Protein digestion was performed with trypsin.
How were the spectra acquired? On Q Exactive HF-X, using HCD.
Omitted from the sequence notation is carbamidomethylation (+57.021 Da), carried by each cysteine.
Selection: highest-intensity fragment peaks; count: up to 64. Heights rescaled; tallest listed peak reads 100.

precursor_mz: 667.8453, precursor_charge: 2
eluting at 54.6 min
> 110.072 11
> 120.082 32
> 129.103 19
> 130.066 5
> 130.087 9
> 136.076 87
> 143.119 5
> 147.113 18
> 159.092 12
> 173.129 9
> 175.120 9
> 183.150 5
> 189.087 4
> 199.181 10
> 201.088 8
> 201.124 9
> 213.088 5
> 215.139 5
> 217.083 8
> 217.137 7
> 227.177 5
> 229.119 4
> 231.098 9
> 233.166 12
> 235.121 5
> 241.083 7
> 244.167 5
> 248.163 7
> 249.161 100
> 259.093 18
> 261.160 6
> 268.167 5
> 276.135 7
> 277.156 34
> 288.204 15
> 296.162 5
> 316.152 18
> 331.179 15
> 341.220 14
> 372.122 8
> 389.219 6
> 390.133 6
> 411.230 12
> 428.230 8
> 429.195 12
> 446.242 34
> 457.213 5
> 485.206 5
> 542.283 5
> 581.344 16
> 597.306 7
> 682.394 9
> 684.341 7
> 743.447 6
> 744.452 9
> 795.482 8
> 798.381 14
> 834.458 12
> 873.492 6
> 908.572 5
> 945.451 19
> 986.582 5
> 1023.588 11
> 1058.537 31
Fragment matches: Imm-F 120.082, y1-H2O 129.103, y1-NH3 130.087, Imm-Y 136.076, y1 147.113, Imm-W 159.092, IL-CO internal 199.181, IL internal 227.177, LF-CO internal 233.166, y2 248.163, a2 249.161, LF internal 261.160, b2 277.156, y3 411.230, y4 597.306, y5 684.341, y6 798.381, y7 945.451, y8 1058.537
Possible sequences:
  YILFNSWYTK, 0.99
Modified residues: none; Formula: C67H91N13O16; Monoisotopic mass: 1333.6707 Da; Precursor error: +4.0 ppm; Bonds covered: 8 of 9; Measured neutral mass: 1333.676 Da